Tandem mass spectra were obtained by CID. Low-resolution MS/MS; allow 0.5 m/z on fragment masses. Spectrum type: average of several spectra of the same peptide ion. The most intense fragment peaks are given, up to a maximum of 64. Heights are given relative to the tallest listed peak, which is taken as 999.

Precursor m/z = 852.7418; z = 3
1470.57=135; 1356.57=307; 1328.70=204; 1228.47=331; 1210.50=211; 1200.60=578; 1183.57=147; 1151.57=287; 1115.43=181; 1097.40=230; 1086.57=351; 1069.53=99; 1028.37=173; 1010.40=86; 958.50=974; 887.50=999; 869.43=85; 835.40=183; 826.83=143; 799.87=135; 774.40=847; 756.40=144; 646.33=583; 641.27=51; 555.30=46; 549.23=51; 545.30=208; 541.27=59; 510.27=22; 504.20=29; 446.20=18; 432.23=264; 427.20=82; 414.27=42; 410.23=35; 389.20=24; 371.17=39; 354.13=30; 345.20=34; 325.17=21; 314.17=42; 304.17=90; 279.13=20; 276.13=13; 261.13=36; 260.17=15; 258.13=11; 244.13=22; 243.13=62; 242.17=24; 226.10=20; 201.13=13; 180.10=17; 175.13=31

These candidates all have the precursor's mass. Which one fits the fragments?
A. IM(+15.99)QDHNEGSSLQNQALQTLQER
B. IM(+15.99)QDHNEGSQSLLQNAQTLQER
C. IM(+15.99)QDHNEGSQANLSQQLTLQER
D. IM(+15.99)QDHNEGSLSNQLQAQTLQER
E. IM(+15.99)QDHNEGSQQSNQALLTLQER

IM(+15.99)QDHNEGSSLQNQALQTLQER, choice A. Looking at matched b and y ions, we get 22 for A, 15 for B, 13 for C, 16 for D and 11 for E.

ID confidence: firm, 99%
Annotated peaks:
- 175.13: y1
- 243.13: b2-H2O
- 261.13: b2
- 304.17: y2
- 371.17: b3-H2O
- 389.20: b3
- 414.27: y3-H2O
- 432.23: y3
- 504.20: b4
- 545.30: y4
- 641.27: b5
- 646.33: y5
- 774.40: y6
- 826.83: b15-NH3²⁺ or b15-H2O²⁺
- 835.40: b15²⁺
- 869.43: y7-H2O
- 887.50: y7
- 958.50: y8
- 1010.40: b9-H2O
- 1028.37: b9
- 1069.53: y9-NH3
- 1086.57: y9
- 1097.40: b10-H2O
- 1115.43: b10
- 1183.57: y10-NH3
- 1200.60: y10
- 1210.50: b11-H2O
- 1228.47: b11
- 1328.70: y11
- 1356.57: b12
- 1470.57: b13